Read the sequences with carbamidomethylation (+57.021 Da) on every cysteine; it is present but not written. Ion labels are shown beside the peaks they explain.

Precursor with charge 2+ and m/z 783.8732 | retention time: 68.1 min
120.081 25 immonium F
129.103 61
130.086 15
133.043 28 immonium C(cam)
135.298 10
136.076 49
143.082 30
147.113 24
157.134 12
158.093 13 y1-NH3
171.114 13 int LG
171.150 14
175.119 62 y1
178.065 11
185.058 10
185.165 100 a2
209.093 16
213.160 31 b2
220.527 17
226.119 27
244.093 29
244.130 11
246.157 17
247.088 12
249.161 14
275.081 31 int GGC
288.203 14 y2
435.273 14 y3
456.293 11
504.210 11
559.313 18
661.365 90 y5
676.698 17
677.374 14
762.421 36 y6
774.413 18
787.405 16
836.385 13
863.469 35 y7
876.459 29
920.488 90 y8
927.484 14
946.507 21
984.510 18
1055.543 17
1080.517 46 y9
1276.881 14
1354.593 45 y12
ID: VLGGCCGTTPEFIR
Estimated probability: 99%
Precursor error: -0.8 ppm
Explained intensity: 53%
Backbone bonds with an ion: 9 of 13
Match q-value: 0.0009

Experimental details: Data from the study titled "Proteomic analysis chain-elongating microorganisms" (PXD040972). Cell pellets lysed by bead beating in TEAB/NaDOC/B-PER, TCA precipitation, reduction, alkylation, trypsin digestion, HLB SPE; nanoLC C18 (EASY-nLC 1200) with Q Exactive Plus Orbitrap, DDA top 10, label-free quantification. The sample: organism: Clostridium kluyveri-dominated enrichment culture; material: cell pellet; medium: mineral medium. The peptides result from digestion with trypsin. Fragmentation method: HCD.